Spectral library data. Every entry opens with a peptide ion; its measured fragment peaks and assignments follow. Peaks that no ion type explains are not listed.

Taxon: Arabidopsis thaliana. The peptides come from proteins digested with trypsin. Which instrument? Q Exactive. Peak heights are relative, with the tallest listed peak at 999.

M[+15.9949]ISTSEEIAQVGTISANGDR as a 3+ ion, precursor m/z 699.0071
(461.212, 54) y4, (532.247, 102) y5
(619.283, 458) y6, (647.279, 45) b6-H2O
(665.298, 63) b6, (732.378, 190) y7
(776.314, 69) b7-H2O, (794.327, 455) b7
(833.413, 234) y8, (872.415, 166) y9-H2O
(890.436, 999) y9, (907.417, 77) b8
(971.494, 73) y10-H2O, (978.453, 54) b9
(989.509, 275) y10, (1106.496, 93) b10
(1117.576, 95) y11
Confidence: confident, 99%